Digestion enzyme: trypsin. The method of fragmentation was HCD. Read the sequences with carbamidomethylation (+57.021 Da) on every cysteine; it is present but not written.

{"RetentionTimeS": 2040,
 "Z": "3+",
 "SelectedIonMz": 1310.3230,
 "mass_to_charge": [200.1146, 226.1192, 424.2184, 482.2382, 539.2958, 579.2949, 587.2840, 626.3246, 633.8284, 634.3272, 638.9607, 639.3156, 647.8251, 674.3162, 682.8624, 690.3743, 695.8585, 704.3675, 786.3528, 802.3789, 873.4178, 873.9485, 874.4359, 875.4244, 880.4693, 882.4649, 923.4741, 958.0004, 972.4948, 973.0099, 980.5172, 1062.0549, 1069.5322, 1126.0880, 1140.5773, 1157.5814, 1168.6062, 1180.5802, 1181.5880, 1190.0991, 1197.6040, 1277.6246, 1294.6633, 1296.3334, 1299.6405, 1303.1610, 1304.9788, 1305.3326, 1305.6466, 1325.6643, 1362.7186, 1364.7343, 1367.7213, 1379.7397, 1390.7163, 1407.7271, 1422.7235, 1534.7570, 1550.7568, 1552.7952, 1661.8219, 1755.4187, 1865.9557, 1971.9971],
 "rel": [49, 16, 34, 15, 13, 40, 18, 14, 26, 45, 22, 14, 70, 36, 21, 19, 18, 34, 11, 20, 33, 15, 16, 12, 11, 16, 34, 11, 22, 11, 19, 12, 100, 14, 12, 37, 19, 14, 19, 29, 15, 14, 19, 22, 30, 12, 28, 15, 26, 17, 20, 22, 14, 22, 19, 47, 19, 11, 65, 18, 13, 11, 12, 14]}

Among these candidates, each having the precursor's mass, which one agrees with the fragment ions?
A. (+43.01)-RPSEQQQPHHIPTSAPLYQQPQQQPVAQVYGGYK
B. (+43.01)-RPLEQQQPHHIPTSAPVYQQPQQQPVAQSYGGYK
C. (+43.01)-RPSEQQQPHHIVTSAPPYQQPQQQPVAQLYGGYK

B fits best.

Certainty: secure
Assigned peaks:
  200.1146 b1
  226.1192 internal QP
  424.2184 y4
  482.2382 internal QQQP
  539.2958 b4
  579.2949 b9 2+
  587.2840 y5
  639.3156 b10-NH3 2+
  647.8251 b10 2+
  674.3162 y6
  695.8585 b11-NH3 2+
  704.3675 b11 2+
  802.3789 y7
  873.4178 y8
  873.9485 b15-NH3 2+
  882.4649 b15 2+
  923.4741 b7
  972.4948 y9
  980.5172 b17 2+
  1062.0549 b18 2+
  1069.5322 y10
  1126.0880 b19 2+
  1140.5773 b9-NH3
  1157.5814 b9
  1180.5802 y11-NH3
  1181.5880 b20-NH3 2+
  1190.0991 b20 2+
  1197.6040 y11
  1277.6246 b10-NH3
  1294.6633 b10
  1325.6643 y12
  1379.7397 a11
  1390.7163 b11-NH3
  1407.7271 b11
  1550.7568 y14
  1661.8219 y15-NH3